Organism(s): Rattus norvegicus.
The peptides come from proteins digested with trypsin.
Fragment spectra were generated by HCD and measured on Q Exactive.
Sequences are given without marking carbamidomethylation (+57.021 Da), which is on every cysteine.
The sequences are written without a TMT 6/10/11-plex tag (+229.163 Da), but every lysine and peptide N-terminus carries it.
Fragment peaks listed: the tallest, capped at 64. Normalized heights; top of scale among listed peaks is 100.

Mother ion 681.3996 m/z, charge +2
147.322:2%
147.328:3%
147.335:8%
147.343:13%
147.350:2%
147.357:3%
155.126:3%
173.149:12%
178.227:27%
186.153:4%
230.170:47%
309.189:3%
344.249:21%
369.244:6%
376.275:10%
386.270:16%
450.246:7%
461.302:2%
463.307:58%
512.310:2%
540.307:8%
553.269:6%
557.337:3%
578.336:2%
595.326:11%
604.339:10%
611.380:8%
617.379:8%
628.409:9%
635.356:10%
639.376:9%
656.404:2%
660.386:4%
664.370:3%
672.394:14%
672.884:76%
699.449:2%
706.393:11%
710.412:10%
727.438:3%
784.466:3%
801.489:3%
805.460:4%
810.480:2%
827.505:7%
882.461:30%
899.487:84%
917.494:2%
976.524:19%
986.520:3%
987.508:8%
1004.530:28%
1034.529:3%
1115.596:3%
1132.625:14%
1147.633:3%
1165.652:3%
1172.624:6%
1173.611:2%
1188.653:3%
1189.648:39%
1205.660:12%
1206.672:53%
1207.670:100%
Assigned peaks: 376.275 is y1 +K; 463.307 is y2 +S; 578.336 is y3 +D; 635.356 is y4 +G; 706.393 is y5 +A; 805.460 is y6 +V; 976.524 is y8 +GN; 386.270 is b1 +R; 557.337 is b3 +GN; 656.404 is b4 +V; 727.438 is b5 +A; 784.466 is b6 +G; 899.487 is b7 +D; 450.246 is b7^2+; 986.520 is b8 +S; 540.307 is b3-NH3; 639.376 is b4-NH3; 710.412 is b5-NH3; 882.461 is b7-NH3; 628.409 is a4; 699.449 is a5; 672.394 is p-H2O^2+; 672.884 is p-NH3^2+; 230.170 is whole tag
Putative peptide: RGNVAGDSK (99%)
Modifications: only the fixed ones
Formula: C51[13C]8H102N16[15N]2O18
Intensity explained: 50%
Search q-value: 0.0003
Precursor neutral mass: 1360.785 Da
Residues the ladder does not order: G2-N3